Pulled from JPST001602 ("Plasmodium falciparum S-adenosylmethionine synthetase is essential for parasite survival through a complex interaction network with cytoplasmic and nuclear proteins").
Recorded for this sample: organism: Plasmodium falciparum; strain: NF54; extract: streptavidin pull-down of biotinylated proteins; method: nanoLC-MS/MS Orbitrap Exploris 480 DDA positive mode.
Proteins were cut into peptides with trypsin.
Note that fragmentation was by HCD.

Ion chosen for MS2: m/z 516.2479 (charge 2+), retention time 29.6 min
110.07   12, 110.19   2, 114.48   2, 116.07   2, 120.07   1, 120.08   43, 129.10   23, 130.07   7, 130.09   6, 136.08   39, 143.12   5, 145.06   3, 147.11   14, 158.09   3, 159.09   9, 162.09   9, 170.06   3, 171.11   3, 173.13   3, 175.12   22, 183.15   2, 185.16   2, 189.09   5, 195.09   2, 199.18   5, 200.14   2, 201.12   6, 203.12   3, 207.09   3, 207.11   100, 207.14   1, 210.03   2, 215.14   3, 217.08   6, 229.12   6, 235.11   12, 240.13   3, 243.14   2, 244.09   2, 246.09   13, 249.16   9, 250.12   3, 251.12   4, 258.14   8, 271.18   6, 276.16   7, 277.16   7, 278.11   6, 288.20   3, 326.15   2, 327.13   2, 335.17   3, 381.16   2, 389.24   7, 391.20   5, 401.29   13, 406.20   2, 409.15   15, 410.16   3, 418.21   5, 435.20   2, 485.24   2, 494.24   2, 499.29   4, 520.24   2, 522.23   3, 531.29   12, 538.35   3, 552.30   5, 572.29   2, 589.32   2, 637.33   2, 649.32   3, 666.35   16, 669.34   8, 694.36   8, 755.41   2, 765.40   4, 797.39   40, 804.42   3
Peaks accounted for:
  147.11 y1
  276.16 y2
  389.24 y3
  552.30 y4
  666.35 y5
  797.39 y6
  235.11 b2
  129.10 y1-H2O
  130.09 y1-NH3
  258.14 y2-H2O
  649.32 y5-NH3
  207.11 a2
  215.14 int LE-CO
  243.14 int LE
  246.09 int MN
  249.16 int YL-CO
  250.12 int NY-CO
  277.16 int YL
  278.11 int NY
  391.20 int NYL
  406.20 int YLE
  409.15 int MNY
  520.24 int NYLE
  120.08 imm(F)
  136.08 imm(Y)
Plausible peptides:
1. SFMNYLEK, probability 99%
Formula: C47H70N10O14S; Precursor error: +1.8 ppm; Share of listed intensity explained: 62%; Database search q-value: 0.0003